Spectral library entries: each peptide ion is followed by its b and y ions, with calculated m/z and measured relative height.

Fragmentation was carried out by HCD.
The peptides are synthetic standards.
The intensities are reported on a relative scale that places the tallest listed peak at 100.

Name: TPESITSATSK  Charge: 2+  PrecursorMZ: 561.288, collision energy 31
m=147.113 i=4 y1
m=199.108 i=24 b2
m=234.145 i=7 y2
m=328.150 i=9 b3
m=335.193 i=10 y3
m=406.230 i=5 y4
m=415.182 i=6 b4
m=462.238 i=1 y9²⁺
m=493.262 i=12 y5
m=510.764 i=100 y10²⁺
m=528.266 i=3 b5
m=594.309 i=31 y6
m=629.314 i=1 b6
m=707.393 i=13 y7
m=787.383 i=1 b8
m=794.425 i=48 y8
m=888.431 i=1 b9
m=923.468 i=40 y9
m=975.463 i=1 b10
m=1020.521 i=6 y10

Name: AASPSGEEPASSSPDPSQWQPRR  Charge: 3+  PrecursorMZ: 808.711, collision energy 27
m=143.081 i=17 b2
m=230.114 i=12 b3
m=527.781 i=66 y8²⁺
m=799.887 i=10 y14²⁺
m=848.414 i=100 y15²⁺
m=912.935 i=33 y16²⁺
m=977.456 i=9 y17²⁺
m=1005.967 i=25 y18²⁺
m=1049.483 i=37 y19²⁺
m=1054.554 i=16 y8
m=1098.009 i=55 y20²⁺

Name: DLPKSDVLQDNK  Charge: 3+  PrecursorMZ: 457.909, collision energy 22
m=147.113 i=5 y1
m=229.118 i=14 b2
m=252.624 i=2 y4²⁺
m=261.156 i=8 y2
m=309.166 i=6 y5²⁺
m=328.666 i=1 b6²⁺
m=376.183 i=6 y3
m=378.200 i=1 b7²⁺
m=504.241 i=23 y4
m=523.777 i=3 y9²⁺
m=541.298 i=1 b5
m=572.304 i=100 y10²⁺
m=617.325 i=14 y5
m=656.325 i=12 b6
m=716.394 i=2 y6
m=755.393 i=21 b7
m=868.477 i=1 b8
m=918.453 i=6 y8

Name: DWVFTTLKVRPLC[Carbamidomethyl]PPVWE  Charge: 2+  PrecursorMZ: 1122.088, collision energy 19
m=302.114 i=14 b2
m=401.182 i=12 b3
m=548.250 i=6 b4
m=627.314 i=100 y5
m=649.298 i=5 b5
m=787.344 i=12 y6
m=848.466 i=14 y14²⁺
m=863.430 i=15 b7
m=922.000 i=18 y15²⁺
m=955.521 i=83 b16²⁺
m=971.535 i=6 y16²⁺
m=997.481 i=34 y8
m=1048.561 i=62 b17²⁺
m=1064.574 i=38 y17²⁺
m=1090.593 i=43 b9
m=1153.582 i=50 y9
m=1252.651 i=29 y10
m=1380.746 i=23 y11
m=1616.862 i=25 b13
m=1695.925 i=10 y14

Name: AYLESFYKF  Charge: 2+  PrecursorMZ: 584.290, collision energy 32
m=166.086 i=18 y1
m=235.108 i=100 b2
m=294.181 i=57 y2
m=348.192 i=12 b3
m=457.245 i=25 y3
m=467.239 i=2 y7²⁺
m=477.234 i=10 b4
m=548.771 i=1 y8²⁺
m=604.313 i=10 y4
m=691.345 i=46 y5
m=711.335 i=2 b6
m=820.388 i=54 y6
m=933.472 i=81 y7
m=1096.535 i=6 y8

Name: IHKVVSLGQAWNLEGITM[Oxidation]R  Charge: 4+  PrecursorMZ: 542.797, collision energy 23
m=175.119 i=1 y1
m=212.105 i=2 y3²⁺
m=251.150 i=3 b2
m=268.647 i=3 y4²⁺
m=289.195 i=1 b5²⁺
m=297.157 i=6 y5²⁺
m=322.154 i=4 y2
m=332.711 i=1 b6²⁺
m=345.210 i=1 b10³⁺
m=361.679 i=5 y6²⁺
m=379.245 i=1 b3
m=389.253 i=2 b7²⁺
m=407.236 i=15 b11³⁺
m=417.763 i=1 b8²⁺
m=418.221 i=8 y7²⁺
m=423.202 i=36 y3
m=445.251 i=13 b12³⁺
m=475.242 i=2 y8²⁺
m=478.314 i=1 b4
m=481.793 i=5 b9²⁺
m=482.945 i=14 b13³⁺
m=517.311 i=31 b10²⁺
m=525.960 i=4 b14³⁺
m=536.286 i=9 y4
m=544.967 i=2 b15³⁺
m=568.282 i=1 y9²⁺
m=577.382 i=4 b5
m=593.308 i=90 y5
m=610.351 i=19 b11²⁺
m=616.344 i=1 b17³⁺
m=664.414 i=1 b6
m=667.372 i=100 b12²⁺
m=685.698 i=1 y18³⁺
m=696.340 i=1 y12²⁺
m=722.350 i=41 y6
m=723.914 i=38 b13²⁺
m=777.498 i=1 b7
m=788.436 i=6 b14²⁺
m=816.946 i=12 b15²⁺
m=834.520 i=1 b8
m=835.434 i=8 y7
m=873.489 i=1 b16²⁺
m=949.477 i=2 y8
m=962.578 i=1 b9
m=1033.615 i=1 b10